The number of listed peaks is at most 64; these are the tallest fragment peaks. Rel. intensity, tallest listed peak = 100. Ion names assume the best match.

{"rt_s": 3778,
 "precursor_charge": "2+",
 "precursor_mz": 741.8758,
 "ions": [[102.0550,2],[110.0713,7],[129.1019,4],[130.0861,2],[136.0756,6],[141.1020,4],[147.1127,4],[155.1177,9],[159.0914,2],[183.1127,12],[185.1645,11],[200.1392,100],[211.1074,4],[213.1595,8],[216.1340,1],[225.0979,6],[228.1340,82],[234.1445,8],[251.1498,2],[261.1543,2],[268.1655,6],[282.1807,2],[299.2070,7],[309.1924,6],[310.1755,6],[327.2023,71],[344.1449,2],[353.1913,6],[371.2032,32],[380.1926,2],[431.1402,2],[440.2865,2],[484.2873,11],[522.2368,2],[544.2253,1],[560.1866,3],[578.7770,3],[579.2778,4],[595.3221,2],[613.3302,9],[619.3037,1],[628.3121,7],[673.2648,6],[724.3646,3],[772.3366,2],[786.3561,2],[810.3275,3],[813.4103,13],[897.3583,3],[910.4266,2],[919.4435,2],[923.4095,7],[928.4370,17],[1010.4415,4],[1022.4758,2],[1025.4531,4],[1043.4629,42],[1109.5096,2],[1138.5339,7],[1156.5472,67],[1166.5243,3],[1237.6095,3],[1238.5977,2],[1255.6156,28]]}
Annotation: 102.0550 [imm(E)], 110.0713 [imm(H)], 129.1019 [y(1)-H2O], 130.0861 [y(1)-NH3], 147.1127 [y(1)], 185.1645 [internal-LV-CO], 200.1392 [a(2)], 211.1074 [b(2)-NH3], 213.1595 [internal-LV], 216.1340 [y(2)-H2O], 225.0979 [internal-HS], 228.1340 [b(2)], 234.1445 [y(2)], 251.1498 [internal-IH], 299.2070 [a(3)], 309.1924 [b(3)-H2O], 310.1755 [b(3)-NH3], 327.2023 [b(3)], 344.1449 [internal-LDD], 353.1913 [y(3)-H2O], 371.2032 [y(3)], 380.1926 [internal-EIH], 431.1402 [internal-DDAE], 440.2865 [b(4)], 484.2873 [y(4)], 522.2368 [y(9)(2+)], 578.7770 [y(10)(2+)], 579.2778 [y(10)(2+) isotope], 595.3221 [y(5)-H2O], 613.3302 [y(5)], 619.3037 [y(11)-H2O(2+)], 628.3121 [y(11)(2+)], 813.4103 [y(7)], 910.4266 [y(8)-H2O], 928.4370 [y(8)], 1025.4531 [y(9)-H2O], 1043.4629 [y(9)], 1138.5339 [y(10)-H2O], 1156.5472 [y(10)], 1237.6095 [y(11)-H2O], 1238.5977 [y(11)-NH3], 1255.6156 [y(11)]
Likeliest peptide: NLVLDDAEEIHSK
Probability correct: 99%
Modifications: none
Error: +0.6 ppm
Bond coverage: 10 of 12
Protein match: Small nuclear ribonucleoprotein E (SNRPE, P62304)
Taxon: Homo sapiens
Observed mass: 1481.737 Da
Residues the ladder does not order: N1-L2, A7-E8

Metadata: Material from Homo sapiens was analysed. The sample: method: Q Exactive, LC-MS/MS. Fragmentation technique: HCD.